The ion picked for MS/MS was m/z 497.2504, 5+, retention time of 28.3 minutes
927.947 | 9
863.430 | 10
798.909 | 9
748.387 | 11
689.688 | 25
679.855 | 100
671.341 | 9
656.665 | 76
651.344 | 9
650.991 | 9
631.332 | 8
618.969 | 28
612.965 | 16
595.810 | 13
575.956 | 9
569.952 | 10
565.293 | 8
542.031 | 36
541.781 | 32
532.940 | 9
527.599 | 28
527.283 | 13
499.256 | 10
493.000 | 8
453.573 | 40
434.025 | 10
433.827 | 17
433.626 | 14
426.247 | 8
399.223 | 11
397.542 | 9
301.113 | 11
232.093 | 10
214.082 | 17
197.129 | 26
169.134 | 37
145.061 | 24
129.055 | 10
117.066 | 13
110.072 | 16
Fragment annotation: 426.247 [y4], 399.223 [y8(2+)], 527.283 [y10(2+)], 595.810 [y11(2+)], 397.542 [y11(3+)], 631.332 [y12(2+)], 679.855 [y13(2+)], 453.573 [y13(3+)], 748.387 [y14(2+)], 499.256 [y14(3+)], 798.909 [y15(2+)], 532.940 [y15(3+)], 863.430 [y16(2+)], 575.956 [y16(3+)], 927.947 [y17(2+)], 618.969 [y17(3+)], 656.665 [y18(3+)], 689.688 [y19(3+)], 145.061 [b2], 232.093 [b3], 671.341 [y13-NH3(2+)], 214.082 [b3-H2O], 301.113 [b4-H2O], 117.066 [a2], 169.134 [int. PV-CO], 197.129 [int. PV], 110.072 [immonium H]
Top hit: SGSSPVLEETHPAHQQGASRPGPR [99%]
Modifications: none
Calculated mass: 2481.2109 Da
Mass error: +1.9 ppm
Matched intensity: 73%
Cleavages seen: 14 of 23
Source protein: Lysosomal alpha-glucosidase (GAA, P10253)
Residues: 43-66
Organism: Homo sapiens
Observed mass: 2481.216 Da
Order taken from the database: S1-G2, S4-P5, G17-R20, P21-R24

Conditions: Sample origin: Homo sapiens. How were the ions fragmented? By HCD.